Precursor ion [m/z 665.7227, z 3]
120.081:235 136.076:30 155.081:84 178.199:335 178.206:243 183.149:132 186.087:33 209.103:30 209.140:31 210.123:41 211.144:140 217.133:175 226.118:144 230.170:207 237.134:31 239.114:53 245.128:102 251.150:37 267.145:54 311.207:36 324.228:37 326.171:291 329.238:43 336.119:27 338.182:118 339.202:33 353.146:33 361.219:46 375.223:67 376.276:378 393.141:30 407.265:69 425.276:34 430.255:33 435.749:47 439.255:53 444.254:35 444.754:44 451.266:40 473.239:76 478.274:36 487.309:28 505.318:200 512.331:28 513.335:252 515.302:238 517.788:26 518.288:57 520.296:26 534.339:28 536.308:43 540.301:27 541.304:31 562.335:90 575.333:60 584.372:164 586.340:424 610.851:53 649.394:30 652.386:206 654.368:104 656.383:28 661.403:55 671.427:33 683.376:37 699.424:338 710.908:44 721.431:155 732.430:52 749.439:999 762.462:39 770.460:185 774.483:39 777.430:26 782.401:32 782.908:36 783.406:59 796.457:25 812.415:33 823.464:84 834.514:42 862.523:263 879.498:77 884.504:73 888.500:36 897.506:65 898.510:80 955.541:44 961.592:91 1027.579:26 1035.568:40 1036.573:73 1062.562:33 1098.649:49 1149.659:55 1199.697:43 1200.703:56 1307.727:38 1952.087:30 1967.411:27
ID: FPLDPLITHVLPFEK[+229.1629] (near certain)
Mods: a TMT 6/10/11-plex tag on K15; Elemental formula: C95[13C]4H152N19[15N]O23; Calculated mass: 1994.1444 Da; Precursor error: +0.9 ppm; Backbone bonds with an ion: 11 of 14; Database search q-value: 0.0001; Neutral mass: 1994.146 Da
Explained peaks: 120.081 = F immonium, 217.133 = a2, 230.170 = tag ion, 245.128 = b2, 324.228 = internal-PLI, 326.171 = internal-PLD, 338.182 = internal-THV, 375.223 = y4++, 376.276 = y1, 425.276 = internal-PLIT, 439.255 = internal-LDPL, 451.266 = internal-ITHV, 473.239 = b4, 487.309 = y2-H2O, 505.318 = y2, 517.788 = b9++, 536.308 = internal-PLDPL, 562.335 = internal-PLITH, 649.394 = internal-PLDPLI, 652.386 = y3, 661.403 = internal-PLITHV, 683.376 = b6, 749.439 = y4, 796.457 = b7, 862.523 = y5, 879.498 = b8-H2O, 897.506 = b8, 961.592 = y6, 1098.649 = y7, 1199.697 = y8, 1200.703 = y8 isotope

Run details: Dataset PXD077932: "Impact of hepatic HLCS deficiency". Sampled organism(s): Mus musculus. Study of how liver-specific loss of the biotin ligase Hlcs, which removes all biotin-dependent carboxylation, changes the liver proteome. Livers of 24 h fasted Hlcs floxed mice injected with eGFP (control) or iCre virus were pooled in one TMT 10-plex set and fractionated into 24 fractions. Experimental condition: run type: fraction series; material: liver; genotype: Hlcs floxed; time: 24 h fasted; tmt mix: eGFP-injected control and iCre-injected Hlcs liver knockout; fraction: 10. The digest was prepared with trypsin. MS2 spectra: HCD, acquired on Orbitrap Fusion Lumos.